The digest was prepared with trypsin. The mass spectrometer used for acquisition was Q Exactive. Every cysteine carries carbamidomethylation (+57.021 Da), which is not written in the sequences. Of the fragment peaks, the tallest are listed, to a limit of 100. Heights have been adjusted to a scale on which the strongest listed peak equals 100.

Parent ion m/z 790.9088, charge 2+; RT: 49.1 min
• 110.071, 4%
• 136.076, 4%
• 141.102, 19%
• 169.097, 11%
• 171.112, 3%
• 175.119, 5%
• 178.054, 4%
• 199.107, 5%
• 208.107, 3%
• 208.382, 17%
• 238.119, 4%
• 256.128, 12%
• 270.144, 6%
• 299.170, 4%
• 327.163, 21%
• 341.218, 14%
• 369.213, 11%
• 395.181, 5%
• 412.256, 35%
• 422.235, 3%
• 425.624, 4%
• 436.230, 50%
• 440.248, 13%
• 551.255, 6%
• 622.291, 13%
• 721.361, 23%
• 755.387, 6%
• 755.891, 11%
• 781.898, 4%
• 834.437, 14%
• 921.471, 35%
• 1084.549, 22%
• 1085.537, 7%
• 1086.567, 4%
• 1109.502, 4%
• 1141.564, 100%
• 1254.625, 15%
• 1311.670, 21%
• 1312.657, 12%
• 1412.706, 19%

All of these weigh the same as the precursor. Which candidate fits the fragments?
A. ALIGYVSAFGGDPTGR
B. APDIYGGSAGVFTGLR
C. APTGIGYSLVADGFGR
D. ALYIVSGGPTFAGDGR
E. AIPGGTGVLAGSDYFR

C fits best.

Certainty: 0.99
Peak assignments:
y(11): 1141.564
y(4): 436.230
y(9): 921.471
a(5): 412.256
y(7): 721.361
y(10): 1084.549
y(13): 1311.670
b(4): 327.163
y(14): 1412.706
a(2): 141.102
y(12): 1254.625
y(8): 834.437
y(6): 622.291
b(5): 440.248
int(PTG): 256.128
b(2): 169.097
y(15)^2+ isotope: 755.891
int(PTGI): 369.213
y(5): 551.255
b(3): 270.144
y(15)^2+: 755.387
int(PT): 199.107
y(1): 175.119
precursor-H2O^2+: 781.898
Imm-Y: 136.076
int(PTG-H2O): 238.119
a(4): 299.170
b(5)-H2O: 422.235
int(GI): 171.112